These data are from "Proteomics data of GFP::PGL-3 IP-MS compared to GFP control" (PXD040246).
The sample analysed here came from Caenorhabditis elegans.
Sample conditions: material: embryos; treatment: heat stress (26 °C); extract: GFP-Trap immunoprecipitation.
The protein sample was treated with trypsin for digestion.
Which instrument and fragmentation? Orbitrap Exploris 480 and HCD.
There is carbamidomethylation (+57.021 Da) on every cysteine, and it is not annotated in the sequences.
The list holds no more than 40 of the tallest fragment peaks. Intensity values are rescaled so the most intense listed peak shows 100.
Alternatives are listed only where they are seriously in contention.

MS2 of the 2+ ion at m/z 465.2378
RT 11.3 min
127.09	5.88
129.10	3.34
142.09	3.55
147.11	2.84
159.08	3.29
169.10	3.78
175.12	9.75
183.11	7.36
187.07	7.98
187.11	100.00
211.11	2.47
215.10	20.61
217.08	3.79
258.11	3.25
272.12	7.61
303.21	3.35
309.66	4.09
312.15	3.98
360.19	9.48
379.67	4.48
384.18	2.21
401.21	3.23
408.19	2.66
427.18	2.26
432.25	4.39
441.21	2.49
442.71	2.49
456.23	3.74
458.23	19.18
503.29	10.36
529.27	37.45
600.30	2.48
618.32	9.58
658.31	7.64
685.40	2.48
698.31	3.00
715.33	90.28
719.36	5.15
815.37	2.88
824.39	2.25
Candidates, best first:
#1 (pyro)-QVTDAERK	0.99
Mods: cyclisation to pyroglutamate on the N-terminus
Precursor mass error: -0.4 ppm
Matched intensity: 18%
Bond coverage: 6 of 7
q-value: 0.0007
Protein match: Large ribosomal subunit protein eL13 (rpl-13, P91128)
Position in protein: 168-175
Species: Caenorhabditis elegans
Order not fixed by the main ion series: Q1-V2
Ion assignments: y1-H2O (129.10), y1 (147.11), a2 (183.11), b2 (211.11), y2 (303.21), y5(2+) (309.66), b3 (312.15), y6(2+) (360.19), b4 (427.18), y3 (432.25), precursor-H2O(2+) (456.23), y4 (503.29), y5-H2O (600.30), y5 (618.32), y6 (719.36)